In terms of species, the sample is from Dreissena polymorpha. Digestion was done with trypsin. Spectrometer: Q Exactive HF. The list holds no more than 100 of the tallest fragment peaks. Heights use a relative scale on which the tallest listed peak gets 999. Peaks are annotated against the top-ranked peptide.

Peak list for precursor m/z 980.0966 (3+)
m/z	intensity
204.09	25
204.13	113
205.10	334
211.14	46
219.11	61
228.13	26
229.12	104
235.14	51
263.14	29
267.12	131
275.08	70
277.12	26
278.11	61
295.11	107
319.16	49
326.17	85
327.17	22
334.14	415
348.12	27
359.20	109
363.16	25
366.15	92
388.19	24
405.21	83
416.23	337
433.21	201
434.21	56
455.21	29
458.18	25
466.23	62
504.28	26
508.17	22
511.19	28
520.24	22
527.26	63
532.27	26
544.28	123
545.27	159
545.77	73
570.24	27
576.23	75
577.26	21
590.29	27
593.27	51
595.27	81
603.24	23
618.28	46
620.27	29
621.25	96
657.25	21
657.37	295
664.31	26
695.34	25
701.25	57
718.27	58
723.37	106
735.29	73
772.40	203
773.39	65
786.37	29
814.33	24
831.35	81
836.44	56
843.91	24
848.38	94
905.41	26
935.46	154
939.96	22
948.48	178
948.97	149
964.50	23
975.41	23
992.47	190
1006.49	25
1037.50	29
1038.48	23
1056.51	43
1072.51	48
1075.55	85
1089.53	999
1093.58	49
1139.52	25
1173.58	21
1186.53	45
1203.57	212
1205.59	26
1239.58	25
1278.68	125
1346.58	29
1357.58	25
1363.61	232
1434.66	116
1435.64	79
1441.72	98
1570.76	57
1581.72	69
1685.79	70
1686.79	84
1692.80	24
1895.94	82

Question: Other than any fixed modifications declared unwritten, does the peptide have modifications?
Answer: Yes (oxidation on M12 and carbamidomethylation on C15).

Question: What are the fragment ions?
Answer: 359.20: y3+, 416.23: y4+, 544.28: y5+, 657.37: y6+, 772.40: y7+, 935.46: y8+, 992.47: y9+, 1089.53: y10+, 545.27: y10++, 1203.57: y11+, 1363.61: y12+, 1434.66: y13+, 1581.72: y14+, 229.12: b2+, 458.18: b4+, 621.25: b5+, 735.29: b6+, 848.38: b7+, 905.41: b8+, 1139.52: b10+, 1357.58: b12+, 527.26: y5-NH3+, 1072.51: y10-NH3+, 1186.53: y11-NH3+, 1346.58: y12-NH3+, 603.24: b5-H2O+, 718.27: b6-NH3+, 831.35: b7-NH3+, 975.41: b9-NH3+, 219.11: int FA, 228.13: int NI, 267.12: int M[Oxidation]F-CO, 275.08: int C[Carbamidomethyl]N, 278.11: int NY, 295.11: int M[Oxidation]F, 363.16: int GSFA, 366.15: int FAM[Oxidation], 405.21: int IGSF, 508.17: int DDNY, 520.24: int YDLQ

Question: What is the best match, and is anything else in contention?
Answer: LDDNYNIGSFAM[Oxidation]FAC[Carbamidomethyl]NPGYDLQGPSR
Assignment confidence: secure
Other possibilities: none close

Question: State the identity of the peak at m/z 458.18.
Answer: The ion at m/z 458.18 is b4+, corresponding to the first 4 residues (LDDN), charge 1+.